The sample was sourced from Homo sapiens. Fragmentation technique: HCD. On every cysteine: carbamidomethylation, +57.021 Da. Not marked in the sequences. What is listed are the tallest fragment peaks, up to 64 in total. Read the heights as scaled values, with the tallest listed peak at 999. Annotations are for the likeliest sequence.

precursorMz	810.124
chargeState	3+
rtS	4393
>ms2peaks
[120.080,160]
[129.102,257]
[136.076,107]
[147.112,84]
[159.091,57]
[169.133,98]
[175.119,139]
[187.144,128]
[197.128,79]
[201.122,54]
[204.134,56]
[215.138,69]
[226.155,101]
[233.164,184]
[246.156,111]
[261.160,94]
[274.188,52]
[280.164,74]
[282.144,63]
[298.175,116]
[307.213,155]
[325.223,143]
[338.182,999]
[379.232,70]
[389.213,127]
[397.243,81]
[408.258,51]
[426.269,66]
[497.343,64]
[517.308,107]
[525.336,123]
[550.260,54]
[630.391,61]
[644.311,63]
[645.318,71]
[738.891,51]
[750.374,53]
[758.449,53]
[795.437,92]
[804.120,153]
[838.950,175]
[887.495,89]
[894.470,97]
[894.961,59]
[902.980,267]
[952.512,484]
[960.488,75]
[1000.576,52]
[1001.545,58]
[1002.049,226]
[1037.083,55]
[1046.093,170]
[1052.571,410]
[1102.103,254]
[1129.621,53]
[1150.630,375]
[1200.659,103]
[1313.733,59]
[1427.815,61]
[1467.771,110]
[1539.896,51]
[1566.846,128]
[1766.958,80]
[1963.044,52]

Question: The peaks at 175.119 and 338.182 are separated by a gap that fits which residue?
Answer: The distance between the peaks is 163.063, which fits the residue mass of tyrosine (Y), 163.063.

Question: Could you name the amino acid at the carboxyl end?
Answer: R, that is, arginine.

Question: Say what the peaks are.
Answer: 175.119 y1 | 338.182 y2 | 550.260 y4 | 738.891 y13^2 | 795.437 y14^2 | 838.950 y15^2 | 902.980 y16^2 | 952.512 y17^2 | 1002.049 y18^2 | 1052.571 y19^2 | 1102.103 y20^2 | 1150.630 y21^2 | 226.155 b2 | 325.223 b3 | 426.269 b4 | 525.336 b5 | 1046.093 b20^2 | 960.488 y8-NH3 | 894.470 y16-NH3^2 | 307.213 b3-H2O | 408.258 b4-H2O | 1037.083 b20-H2O^2 | 497.343 a5 | 804.120 parent-H2O^3 | 169.133 int PV-CO | 187.144 int TL-CO | 197.128 int PV | 201.122 int VT | 215.138 int TL | 280.164 int PVT-H2O | 298.175 int PVT | 397.243 int PVTV | 136.076 imm. Y

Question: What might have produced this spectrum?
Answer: KPVTVVQSIGTEVIGTLRPDYR - 99%

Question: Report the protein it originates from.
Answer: Hepatic and glial cell adhesion molecule (HEPACAM, Q14CZ8), residues 75 to 96.

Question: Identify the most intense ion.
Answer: m/z 338.182 is assigned as y2, that is, the last 2 residues (YR), charge 1+.

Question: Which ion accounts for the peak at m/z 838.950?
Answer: The annotation at m/z 838.950 is y15^2, which stands for the last 15 residues (SIGTEVIGTLRPDYR), charge 2+.